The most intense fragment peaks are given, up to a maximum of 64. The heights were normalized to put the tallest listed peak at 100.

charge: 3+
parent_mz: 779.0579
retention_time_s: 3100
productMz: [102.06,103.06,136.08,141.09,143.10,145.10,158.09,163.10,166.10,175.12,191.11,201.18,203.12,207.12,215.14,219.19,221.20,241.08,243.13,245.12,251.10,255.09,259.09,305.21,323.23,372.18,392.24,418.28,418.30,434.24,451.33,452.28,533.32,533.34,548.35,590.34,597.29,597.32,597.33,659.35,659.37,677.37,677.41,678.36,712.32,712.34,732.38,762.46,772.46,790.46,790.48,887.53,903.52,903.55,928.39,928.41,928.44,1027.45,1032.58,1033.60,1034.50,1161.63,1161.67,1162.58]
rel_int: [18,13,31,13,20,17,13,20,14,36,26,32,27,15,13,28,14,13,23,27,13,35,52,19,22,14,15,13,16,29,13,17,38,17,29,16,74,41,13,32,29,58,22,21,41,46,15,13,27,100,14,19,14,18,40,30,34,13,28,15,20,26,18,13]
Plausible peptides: {"[iTRAQ8plex]-LDGSILEEFVSEN[Deamidated]YTASR": "secure, 99%"}
Formula: C95[13C]7H159N24[15N]O37
Calculated mass: 2334.1534 Da
Error: -0.7 ppm
Cleavages seen: 14 of 17
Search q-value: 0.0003
Precursor neutral mass: 2334.152 Da
Residues the ladder does not order: S11-E12, T15-S17
Annotation:
102.06: E immonium
136.08: Y immonium
158.09: y1-NH3
175.12: y1
243.13: internal LE
245.12: y2-NH3
259.09: internal EE
305.21: intact tag
372.18: internal LEE
418.30: b1
434.24: y4
533.32: b2
590.34: b3
597.29: y5
659.37: b4-H2O
677.37: b4
712.32: y6
762.46: a5
772.46: b5-H2O
790.46: b5
903.55: b6
928.39: y8
1027.45: y9
1032.58: b7
1161.63: b8

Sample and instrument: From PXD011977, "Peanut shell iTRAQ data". Sampled organism(s): Arachis hypogaea. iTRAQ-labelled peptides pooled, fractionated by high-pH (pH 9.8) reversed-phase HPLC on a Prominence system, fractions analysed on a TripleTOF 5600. Sample details: run type: fraction series; material: shell; extract: high-pH reversed-phase peptide fraction; itraq channels: mixed treatment conditions. Digestion of the proteins employed trypsin. Mass spectrometer used: TripleTOF 5600.